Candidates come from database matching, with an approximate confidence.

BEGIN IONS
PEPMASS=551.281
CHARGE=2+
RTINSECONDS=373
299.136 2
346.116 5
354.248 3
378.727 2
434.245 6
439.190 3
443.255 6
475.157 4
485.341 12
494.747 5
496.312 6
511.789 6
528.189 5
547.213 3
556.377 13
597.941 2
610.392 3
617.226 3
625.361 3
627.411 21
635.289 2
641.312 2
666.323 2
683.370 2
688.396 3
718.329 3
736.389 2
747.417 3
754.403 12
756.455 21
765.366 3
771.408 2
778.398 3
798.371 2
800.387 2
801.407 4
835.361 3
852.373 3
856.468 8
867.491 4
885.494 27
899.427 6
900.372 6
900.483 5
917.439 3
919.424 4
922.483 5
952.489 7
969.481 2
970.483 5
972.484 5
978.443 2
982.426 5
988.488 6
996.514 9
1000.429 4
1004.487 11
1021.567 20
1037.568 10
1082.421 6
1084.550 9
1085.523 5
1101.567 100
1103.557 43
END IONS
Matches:
1. SEEEAAPKKI | 90%
Molecular formula: C47H80N12O18; Calculated mass: 1100.5714 Da; Taxon: Homo sapiens; Precursor neutral mass: 1100.547 Da
Matched peaks: 346.116 = b3, 354.248 = int. PKK, 378.727 = y7^2, 434.245 = y8-H2O^2, 443.255 = y8^2, 475.157 = b4, 485.341 = y4, 528.189 = b5-H2O, 556.377 = y5, 610.392 = y6-NH3, 617.226 = b6, 627.411 = y6, 756.455 = y7, 867.491 = y8-H2O, 885.494 = y8, 952.489 = b9-H2O, 970.483 = b9, 996.514 = y9-H2O, 1101.567 = parent

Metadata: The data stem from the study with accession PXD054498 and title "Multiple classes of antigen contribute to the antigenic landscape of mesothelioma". The origin of the sample is Homo sapiens. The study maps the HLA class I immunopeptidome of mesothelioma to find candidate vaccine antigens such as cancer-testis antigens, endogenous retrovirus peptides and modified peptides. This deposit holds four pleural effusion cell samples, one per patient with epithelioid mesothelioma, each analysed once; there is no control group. Conditions of this sample: material: pleural effusion cells; clinical group: epithelioid malignant pleural mesothelioma; extract: HLA class I peptides (W6/32 immunoprecipitation). The experiment did not involve protease digestion of the sample. These spectra were measured on Bruker Daltonics timsTOF series.